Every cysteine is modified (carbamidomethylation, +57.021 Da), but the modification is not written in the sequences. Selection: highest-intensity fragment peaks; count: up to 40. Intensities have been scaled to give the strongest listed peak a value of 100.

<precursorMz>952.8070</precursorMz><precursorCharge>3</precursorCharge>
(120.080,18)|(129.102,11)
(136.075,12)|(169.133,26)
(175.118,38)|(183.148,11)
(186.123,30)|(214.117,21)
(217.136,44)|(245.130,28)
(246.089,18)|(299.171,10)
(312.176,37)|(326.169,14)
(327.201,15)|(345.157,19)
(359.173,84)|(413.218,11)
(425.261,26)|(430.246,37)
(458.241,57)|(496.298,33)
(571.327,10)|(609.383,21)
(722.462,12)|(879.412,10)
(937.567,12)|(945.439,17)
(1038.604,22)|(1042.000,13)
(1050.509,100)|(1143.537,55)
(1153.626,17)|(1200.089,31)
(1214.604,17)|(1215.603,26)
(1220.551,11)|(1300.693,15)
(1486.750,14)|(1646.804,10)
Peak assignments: imm(F) at 120.080, y1 at 175.118, int. NV-CO at 186.123, int. NV at 214.117, a2 at 217.136, b2 at 245.130, int. MN at 246.089, y2 at 312.176, int. PID at 326.169, int. NVI at 327.201, int. MNV at 345.157, b3 at 359.173, y3 at 425.261, a4 at 430.246, b4 at 458.241, y4 at 496.298, b5 at 571.327, y5 at 609.383, y6 at 722.462, y15-NH3++ at 879.412, y16++ at 945.439, y9 at 1038.604, y18-NH3++ at 1042.000, y18++ at 1050.509, y20++ at 1143.537, y10 at 1153.626, y21++ at 1200.089, y11 at 1300.693, y13 at 1486.750, y14 at 1646.804
Candidate: IMNVIGEPIDQCGEFDTSQLLAIHR, 99%
Modified residues: only the fixed ones
Elemental formula: C123H198N34O40S2
Monoisotopic mass: 2855.3946 Da
Precursor error: +1.6 ppm
Cleavages seen: 17 of 24
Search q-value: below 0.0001
Source protein: ATP synthase subunit beta (AXG93_1502s1050, A0A176WFE7)
Order not shown by the fragments: I1-M2, G6-E7, P8-I9, D10-Q11, G13-E14, T17-Q19

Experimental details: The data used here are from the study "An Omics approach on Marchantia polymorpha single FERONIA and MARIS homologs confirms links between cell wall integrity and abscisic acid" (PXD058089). The biological source of the sample is Marchantia polymorpha. Sample conditions: run type: fraction series; material: thallus with rhizoids; pooled conditions: Tak-1, Tak-2, Mpfer-1, Mpmri-1; extract: strong cation exchange fractionation; fraction: SCX fraction 8. The peptides come from proteins digested with trypsin. Spectra were acquired by HCD fragmentation; the instrument was Q Exactive Plus.